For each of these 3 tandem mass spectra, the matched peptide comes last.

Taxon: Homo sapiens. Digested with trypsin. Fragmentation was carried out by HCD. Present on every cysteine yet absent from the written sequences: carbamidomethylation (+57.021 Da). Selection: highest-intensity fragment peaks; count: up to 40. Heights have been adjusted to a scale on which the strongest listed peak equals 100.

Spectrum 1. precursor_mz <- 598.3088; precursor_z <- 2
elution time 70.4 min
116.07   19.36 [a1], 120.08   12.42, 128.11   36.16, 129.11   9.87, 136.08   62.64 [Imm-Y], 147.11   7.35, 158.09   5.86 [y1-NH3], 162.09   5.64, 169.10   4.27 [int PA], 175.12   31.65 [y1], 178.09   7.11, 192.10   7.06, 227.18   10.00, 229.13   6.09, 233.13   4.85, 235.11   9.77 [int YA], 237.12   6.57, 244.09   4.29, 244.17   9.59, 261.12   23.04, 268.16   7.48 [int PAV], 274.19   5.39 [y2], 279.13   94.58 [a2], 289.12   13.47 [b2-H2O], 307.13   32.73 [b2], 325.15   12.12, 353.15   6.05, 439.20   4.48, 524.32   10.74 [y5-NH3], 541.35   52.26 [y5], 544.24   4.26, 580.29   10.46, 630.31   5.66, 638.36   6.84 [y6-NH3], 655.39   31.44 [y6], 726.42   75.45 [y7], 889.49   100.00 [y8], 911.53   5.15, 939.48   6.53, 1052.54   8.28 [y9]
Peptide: [+42.0106]-TYYANPAVVR (secure, 99%)
Mods: acetylation on the N-terminus
Protein match: Kappa-casein (CSN3, P07498)
Residues: 79-88

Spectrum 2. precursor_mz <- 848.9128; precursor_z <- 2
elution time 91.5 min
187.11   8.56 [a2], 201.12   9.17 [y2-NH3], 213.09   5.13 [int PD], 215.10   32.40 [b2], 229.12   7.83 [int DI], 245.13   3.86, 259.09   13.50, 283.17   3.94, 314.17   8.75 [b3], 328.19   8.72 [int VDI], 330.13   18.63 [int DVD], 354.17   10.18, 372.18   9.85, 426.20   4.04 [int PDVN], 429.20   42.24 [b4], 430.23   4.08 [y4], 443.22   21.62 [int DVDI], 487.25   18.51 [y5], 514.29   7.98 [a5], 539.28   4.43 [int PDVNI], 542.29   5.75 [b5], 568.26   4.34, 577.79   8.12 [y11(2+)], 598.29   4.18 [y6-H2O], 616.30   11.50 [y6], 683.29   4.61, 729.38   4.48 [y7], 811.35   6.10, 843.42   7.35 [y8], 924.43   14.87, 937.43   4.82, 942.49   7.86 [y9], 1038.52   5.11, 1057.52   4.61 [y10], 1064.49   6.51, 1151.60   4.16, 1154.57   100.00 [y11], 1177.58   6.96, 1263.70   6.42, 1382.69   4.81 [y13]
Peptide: VDVDIPDVNIEGPDAK as its M+1 isotope (probable, 90%)
Mods: none
Protein match: Neuroblast differentiation-associated protein AHNAK (AHNAK, Q09666)
Residues: 4816-4831

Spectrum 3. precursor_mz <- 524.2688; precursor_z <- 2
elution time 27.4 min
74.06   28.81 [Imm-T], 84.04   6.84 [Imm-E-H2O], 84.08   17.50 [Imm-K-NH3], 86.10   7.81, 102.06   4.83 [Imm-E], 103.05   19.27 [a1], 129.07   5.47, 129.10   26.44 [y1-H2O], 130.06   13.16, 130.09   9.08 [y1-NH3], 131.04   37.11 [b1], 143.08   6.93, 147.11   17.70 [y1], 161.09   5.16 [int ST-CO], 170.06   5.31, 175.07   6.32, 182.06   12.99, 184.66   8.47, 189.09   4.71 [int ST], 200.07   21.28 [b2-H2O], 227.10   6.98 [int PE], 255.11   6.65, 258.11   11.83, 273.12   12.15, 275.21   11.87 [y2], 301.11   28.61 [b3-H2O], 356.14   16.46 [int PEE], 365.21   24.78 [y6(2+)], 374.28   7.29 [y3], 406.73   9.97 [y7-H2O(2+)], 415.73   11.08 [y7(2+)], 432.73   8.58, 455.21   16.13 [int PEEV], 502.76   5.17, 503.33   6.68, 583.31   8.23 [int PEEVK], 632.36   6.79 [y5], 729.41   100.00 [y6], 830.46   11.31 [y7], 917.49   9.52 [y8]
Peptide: [+43.0058]-SSTPEEVKK (secure, 99%)
Mods: carbamylation on the N-terminus
Protein match: Cofilin-1 (CFL1, P23528)
Residues: 23-31